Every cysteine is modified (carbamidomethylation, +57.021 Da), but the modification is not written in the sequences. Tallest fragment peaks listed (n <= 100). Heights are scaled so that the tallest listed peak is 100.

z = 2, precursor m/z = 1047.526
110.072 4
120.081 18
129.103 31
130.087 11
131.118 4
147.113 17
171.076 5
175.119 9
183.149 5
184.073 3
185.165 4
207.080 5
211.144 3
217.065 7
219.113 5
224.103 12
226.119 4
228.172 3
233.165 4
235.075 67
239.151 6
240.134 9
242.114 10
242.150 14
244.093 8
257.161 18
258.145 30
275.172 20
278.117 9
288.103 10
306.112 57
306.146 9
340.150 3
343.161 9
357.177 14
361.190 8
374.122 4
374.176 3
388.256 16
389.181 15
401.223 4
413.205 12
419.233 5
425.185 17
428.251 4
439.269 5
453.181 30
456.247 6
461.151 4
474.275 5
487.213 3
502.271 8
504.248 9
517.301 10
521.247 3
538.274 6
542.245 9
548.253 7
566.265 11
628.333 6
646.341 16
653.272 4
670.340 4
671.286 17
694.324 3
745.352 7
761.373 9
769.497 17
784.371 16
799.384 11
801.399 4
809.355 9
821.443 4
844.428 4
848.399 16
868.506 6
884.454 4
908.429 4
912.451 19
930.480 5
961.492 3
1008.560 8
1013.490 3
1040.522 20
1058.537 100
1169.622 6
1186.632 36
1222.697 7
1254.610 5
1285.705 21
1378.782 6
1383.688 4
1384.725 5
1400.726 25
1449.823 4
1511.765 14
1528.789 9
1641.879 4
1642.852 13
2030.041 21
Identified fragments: 147.113 -> y1 +K; 275.172 -> y2 +Q; 388.256 -> y3 +L; 517.301 -> y4 +E; 646.341 -> y5 +E; 761.373 -> y6 +D; 848.399 -> y7 +S; 961.492 -> y8 +L; 1058.537 -> y9 +P; 1186.632 -> y10 +K; 1285.705 -> y11 +V; 1400.726 -> y12 +D; 1528.789 -> y13 +Q; 1641.879 -> y14 +L; 821.443 -> y14++; 235.075 -> b2 +M[Oxidation]S; 306.112 -> b3 +A; 453.181 -> b4 +F; 566.265 -> b5 +L; 694.324 -> b6 +Q; 809.355 -> b7 +D; 908.429 -> b8 +V; 129.103 -> y1-H2O; 130.087 -> y1-NH3; 257.161 -> y2-H2O; 258.145 -> y2-NH3; 628.333 -> y5-H2O; 1040.522 -> y9-H2O; 1383.688 -> y12-NH3; 1511.765 -> y13-NH3; 171.076 -> b2-CH4SO; 217.065 -> b2-H2O; 242.114 -> b3-CH4SO; 288.103 -> b3-H2O; 389.181 -> b4-CH4SO; 502.271 -> b5-CH4SO; 548.253 -> b5-H2O; 745.352 -> b7-CH4SO; 207.080 -> a2; 278.117 -> a3; 425.185 -> a4; 538.274 -> a5; 183.149 -> internal PL-CO; 211.144 -> internal PL; 219.113 -> internal AF; 228.172 -> internal VK; 242.150 -> internal LQ; 244.093 -> internal QD; 306.146 -> internal SAF; 343.161 -> internal QDV; 357.177 -> internal LQD; 374.122 -> internal DEE; 413.205 -> internal PLSD; 419.233 -> internal SAFL; 456.247 -> internal LQDV; 461.151 -> internal SDEE; 504.248 -> internal FLQD; 542.245 -> internal PLSDE; 671.286 -> internal PLSDEE; 120.081 -> imm. F
Top candidate: M[Oxidation]SAFLQDVKPLSDEELQK
Certainty: almost certain, 99%
Modifications: oxidation on M1
Theoretical neutral mass: 2093.0351 Da
Backbone bonds with an ion: 16 of 17
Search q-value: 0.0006
Measured neutral mass: 2093.037 Da

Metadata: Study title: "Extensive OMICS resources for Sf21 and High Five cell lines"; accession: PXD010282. The study covers Spodoptera frugiperda and Trichoplusia ni. Experimental condition: strain: Sf21; material: cells; extract: tryptic peptides, high pH reversed-phase prefractionated; method: MaxQuant Andromeda peak list, HCD FTMS. Protein digestion was performed with trypsin. Fragments with a clear isotope pattern were recalculated as singly charged ions.